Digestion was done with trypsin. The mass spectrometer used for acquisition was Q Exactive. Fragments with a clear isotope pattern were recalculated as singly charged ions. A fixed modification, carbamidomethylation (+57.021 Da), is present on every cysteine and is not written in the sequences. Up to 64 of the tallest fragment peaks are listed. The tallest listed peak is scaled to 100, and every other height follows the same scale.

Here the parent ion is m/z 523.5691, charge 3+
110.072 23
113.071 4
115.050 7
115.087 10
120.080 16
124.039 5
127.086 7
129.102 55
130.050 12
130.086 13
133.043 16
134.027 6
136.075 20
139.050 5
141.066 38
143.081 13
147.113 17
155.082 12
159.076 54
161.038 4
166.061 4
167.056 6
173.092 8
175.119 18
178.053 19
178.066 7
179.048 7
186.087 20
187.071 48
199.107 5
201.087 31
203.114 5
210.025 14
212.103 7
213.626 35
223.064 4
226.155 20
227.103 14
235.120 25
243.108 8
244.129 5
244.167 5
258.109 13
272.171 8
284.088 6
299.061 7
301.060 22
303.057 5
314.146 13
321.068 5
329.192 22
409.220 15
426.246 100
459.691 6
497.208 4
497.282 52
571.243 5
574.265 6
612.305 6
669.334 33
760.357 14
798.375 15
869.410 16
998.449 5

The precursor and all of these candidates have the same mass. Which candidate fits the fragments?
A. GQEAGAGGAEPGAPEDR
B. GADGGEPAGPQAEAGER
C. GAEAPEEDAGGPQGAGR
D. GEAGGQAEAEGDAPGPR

GEAGGQAEAEGDAPGPR, choice D. Matched fragment ions of the b and y series: 4 for A, 2 for B, 2 for C and 14 for D.

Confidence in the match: confident, 99%
Labelled peaks: GG internal (115.050); PG-CO internal (127.086); PG internal (155.082); a2 (159.076); EA-CO internal (173.092); y1 (175.119); GQ internal (186.087); b2 (187.071); EA internal (201.087); y4^2+ (213.626); GGQ internal (243.108); b3 (258.109); y2 (272.171); AGGQ internal (314.146); y3 (329.192); y4-NH3 (409.220); y4 (426.246); y5 (497.282); b7 (571.243); y6 (612.305); y7 (669.334); y8 (798.375); y9 (869.410); y10 (998.449)